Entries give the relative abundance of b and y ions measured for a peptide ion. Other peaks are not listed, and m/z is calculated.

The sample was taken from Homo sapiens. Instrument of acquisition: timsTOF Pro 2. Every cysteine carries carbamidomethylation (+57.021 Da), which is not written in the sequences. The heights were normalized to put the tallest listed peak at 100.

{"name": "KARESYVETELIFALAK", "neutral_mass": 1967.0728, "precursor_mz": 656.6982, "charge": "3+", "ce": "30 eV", "mass_to_charge": [1233.709, 1193.580, 1134.641, 1064.537, 1005.598, 963.489, 920.496, 911.491, 904.550, 875.972, 834.447, 819.430, 783.912, 775.508, 742.406, 735.378, 710.378, 662.424, 653.836, 597.293, 549.340, 532.772, 503.303, 485.283, 482.248, 417.727, 402.271, 368.193], "abundance": [7.7, 20.1, 25.2, 28.2, 18.1, 32.9, 25.8, 22.1, 24.8, 27.5, 31.9, 45.0, 26.2, 43.3, 39.3, 24.8, 51.7, 74.2, 65.4, 56.1, 45.0, 32.5, 36.6, 33.9, 100.0, 80.5, 28.2, 39.3], "ion": ["y11", "b10", "y10", "b9", "y9", "b8", "y16++", "b16++", "y8", "b15++", "b7", "b14++", "b13++", "y7", "y13++", "b6", "b12++", "y6", "b11++", "b10++", "y5", "b9++", "y9++", "b4", "b8++", "b7++", "y4", "b6++"]}

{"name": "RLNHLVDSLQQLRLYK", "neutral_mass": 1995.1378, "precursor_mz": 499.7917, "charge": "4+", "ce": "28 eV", "mass_to_charge": [1263.706, 1176.648, 1148.679, 1061.647, 948.562, 935.506, 925.523, 848.474, 843.992, 820.504, 787.450, 733.447, 709.399, 692.445, 681.891, 634.378, 632.356, 579.361, 574.843, 531.327, 524.799, 521.294, 474.785, 468.257, 424.741, 410.756, 384.235, 317.693, 310.176, 261.151], "abundance": [6.2, 8.6, 15.1, 13.5, 21.7, 15.5, 26.0, 32.4, 25.5, 37.9, 10.9, 9.1, 19.7, 33.7, 22.6, 16.4, 20.8, 17.1, 23.7, 10.9, 28.4, 100.0, 30.2, 7.8, 39.0, 35.3, 31.5, 32.8, 19.7, 29.3], "ion": ["y10", "b10", "y9", "y8", "y7", "b8", "b15++", "b7", "b14++", "y6", "b13++", "b6", "b12++", "y5", "y11++", "b5", "y10++", "y4", "y9++", "y8++", "b9++", "b4", "y7++", "b8++", "b7++", "y6++", "b3", "b5++", "y2", "b4++"]}

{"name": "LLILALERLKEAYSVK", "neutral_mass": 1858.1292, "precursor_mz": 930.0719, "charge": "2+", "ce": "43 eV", "mass_to_charge": [1292.830, 1035.693, 766.507, 696.356, 567.314, 524.381, 496.277, 333.213], "abundance": [83.5, 53.4, 27.2, 49.5, 74.8, 46.6, 62.2, 100.0], "ion": ["b11", "b9", "b7", "y6", "y5", "b5", "y4", "y3"]}

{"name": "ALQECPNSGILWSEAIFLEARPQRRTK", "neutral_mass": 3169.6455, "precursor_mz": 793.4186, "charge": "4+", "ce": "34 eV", "mass_to_charge": [1236.677, 1183.578, 1179.656, 1136.140, 1070.494, 1051.087, 901.505, 900.388, 857.989, 627.873, 602.260, 506.810, 442.230, 313.187], "abundance": [66.7, 52.4, 68.0, 60.5, 72.1, 49.0, 53.8, 23.1, 42.2, 75.5, 87.1, 100.0, 34.7, 83.7], "ion": ["y21++", "b11", "y20++", "y19++", "b10", "y17++", "y15++", "b8", "y14++", "y10++", "b5", "y8++", "b4", "b3"]}

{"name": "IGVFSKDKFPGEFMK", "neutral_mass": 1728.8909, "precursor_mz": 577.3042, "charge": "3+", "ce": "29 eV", "mass_to_charge": [1022.567, 983.502, 875.499, 855.407, 808.911, 792.400, 780.400, 747.404, 730.866, 726.880, 708.339, 657.332, 632.377, 613.816, 611.286, 560.313, 549.768, 511.787, 492.255, 428.207, 425.222, 354.673, 306.147, 278.153, 270.181], "abundance": [32.3, 11.7, 34.3, 58.0, 67.7, 44.3, 32.3, 18.3, 68.0, 29.3, 100.0, 26.0, 21.0, 37.3, 29.3, 24.0, 38.7, 28.0, 43.3, 28.3, 36.0, 37.0, 9.0, 35.7, 36.0], "ion": ["b9", "y8", "b8", "y7", "y14++", "b14++", "y13++", "b7", "y12++", "b13++", "y6", "y11++", "b6", "y10++", "y5", "b10++", "y9++", "b9++", "y8++", "y7++", "y3", "y6++", "y5++", "y2", "b3"]}

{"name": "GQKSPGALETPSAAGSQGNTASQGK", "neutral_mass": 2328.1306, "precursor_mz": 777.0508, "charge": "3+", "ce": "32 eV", "mass_to_charge": [1461.693, 1360.645, 1295.659, 1263.592, 1224.622, 1176.560, 1105.523, 1092.020, 1034.486, 1008.485, 977.465, 969.500, 964.969, 890.433, 868.452, 812.900, 795.871, 784.389, 762.374, 739.410, 731.350, 720.360, 705.353, 680.826, 676.844, 648.333, 626.326, 612.815, 591.310, 577.296, 555.289, 553.265, 517.747, 490.262, 485.254, 419.225, 370.208], "abundance": [3.7, 20.9, 47.5, 32.0, 33.6, 22.5, 39.7, 34.4, 20.9, 26.2, 44.3, 24.6, 16.0, 17.6, 28.7, 30.3, 40.2, 9.8, 72.6, 35.3, 44.3, 42.6, 40.2, 100.0, 42.6, 41.4, 20.5, 57.8, 20.5, 70.9, 34.8, 41.0, 38.9, 22.1, 45.9, 25.8, 40.6], "ion": ["y16", "y15", "b14", "y14", "b13", "y13", "y12", "b24++", "y11", "y22++", "y10", "b10", "y21++", "y9", "b9", "b18++", "y17++", "b17++", "y8", "b8", "y16++", "b16++", "y7", "y15++", "b15++", "b14++", "b7", "b13++", "y6", "b12++", "b6", "y12++", "y11++", "y5", "b10++", "y4", "b8++"]}

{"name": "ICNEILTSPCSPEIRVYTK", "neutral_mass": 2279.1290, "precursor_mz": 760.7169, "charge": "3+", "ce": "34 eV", "mass_to_charge": [1092.605, 1084.030, 1005.573, 1004.014, 946.993, 931.455, 882.472, 844.423, 825.930, 779.477, 769.388, 743.376, 718.864, 675.348, 666.393, 630.292, 546.806, 517.208, 503.290, 411.224, 388.165, 274.122, 248.160], "abundance": [18.3, 34.4, 13.0, 21.1, 15.8, 22.6, 27.2, 2.8, 100.0, 21.4, 52.3, 16.4, 71.8, 76.2, 32.5, 50.1, 19.5, 35.3, 28.5, 28.8, 40.6, 38.7, 20.7], "ion": ["y9", "y18++", "y8", "y17++", "y16++", "b8", "y15++", "b7", "y14++", "y6", "y13++", "b6", "y12++", "y11++", "y5", "b5", "y9++", "b4", "y8++", "y3", "b3", "b2", "y2"]}

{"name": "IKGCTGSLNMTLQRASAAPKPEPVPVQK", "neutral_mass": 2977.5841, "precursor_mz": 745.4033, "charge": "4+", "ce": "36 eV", "mass_to_charge": [1210.160, 1189.694, 1043.548, 931.467, 895.456, 893.509, 667.414, 638.823, 471.293, 459.238, 447.258, 374.240, 334.211, 299.208, 242.186], "abundance": [56.6, 47.4, 72.4, 55.3, 100.0, 23.7, 46.0, 69.7, 57.9, 64.5, 84.2, 58.5, 31.6, 60.5, 90.1], "ion": ["y23++", "y11", "b20++", "b9", "b17++", "y8", "y6", "b12++", "y4", "b4", "y8++", "y3", "y6++", "b3", "b2"]}

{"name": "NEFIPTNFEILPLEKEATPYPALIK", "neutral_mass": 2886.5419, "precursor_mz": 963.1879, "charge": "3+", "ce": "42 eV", "mass_to_charge": [1682.973, 1569.889, 1359.752, 1322.735, 1249.201, 1192.659, 1102.614, 1036.588, 902.535, 898.532, 893.475, 801.487, 785.448, 736.922, 702.346, 601.298, 541.371, 504.245, 391.161, 244.093], "abundance": [21.2, 24.3, 27.0, 34.2, 42.3, 100.0, 32.4, 30.2, 47.8, 70.7, 4.1, 32.0, 46.4, 59.5, 17.6, 4.1, 36.9, 71.6, 99.1, 55.4], "ion": ["y15", "y14", "y12", "y23++", "y22++", "y21++", "y10", "y18++", "y8", "y16++", "b15++", "y7", "y14++", "y13++", "b6", "b5", "y5", "b4", "b3", "b2"]}

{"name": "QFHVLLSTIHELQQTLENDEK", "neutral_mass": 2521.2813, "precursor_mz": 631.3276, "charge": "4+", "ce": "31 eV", "mass_to_charge": [976.458, 949.479, 892.937, 888.476, 849.421, 848.400, 837.952, 773.922, 747.352, 742.355, 738.430, 709.893, 653.351, 634.268, 625.346, 588.830, 512.262, 505.225, 488.733, 463.758, 413.235, 413.193, 391.182, 276.155], "abundance": [45.8, 63.9, 81.3, 57.4, 32.3, 100.0, 80.0, 93.6, 37.4, 74.2, 34.2, 79.3, 6.5, 94.2, 47.1, 89.0, 60.6, 70.3, 67.7, 83.2, 79.3, 66.5, 54.2, 78.1], "ion": ["y8", "y16++", "y15++", "b15++", "y14++", "y7", "b14++", "b13++", "y6", "y12++", "b6", "b12++", "b11++", "y5", "b5", "b10++", "b4", "y4", "y8++", "b8++", "b7++", "b3", "y3", "y2"]}

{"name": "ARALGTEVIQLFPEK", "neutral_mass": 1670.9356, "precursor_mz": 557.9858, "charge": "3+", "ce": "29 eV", "mass_to_charge": [1102.614, 911.531, 874.503, 798.447, 761.419, 699.378, 633.361, 570.336, 520.298, 520.277, 373.208], "abundance": [41.0, 52.5, 100.0, 95.0, 34.5, 79.2, 33.1, 69.8, 15.8, 87.8, 64.0], "ion": ["y9", "b9", "y7", "b8", "y6", "b7", "y5", "b6", "b10++", "y4", "y3"]}

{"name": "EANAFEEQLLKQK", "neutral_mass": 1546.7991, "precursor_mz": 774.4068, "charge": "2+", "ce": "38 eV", "mass_to_charge": [1347.727, 1233.684, 1162.647, 1145.547, 1015.578, 919.379, 886.536, 757.493, 662.278, 629.434, 533.235, 516.350, 403.266, 386.167, 315.130], "abundance": [31.9, 52.0, 40.2, 36.8, 38.2, 60.3, 37.7, 32.3, 33.8, 9.8, 21.1, 26.0, 100.0, 43.1, 45.1], "ion": ["y11", "y10", "y9", "b10", "y8", "b8", "y7", "y6", "b6", "y5", "b5", "y4", "y3", "b4", "b3"]}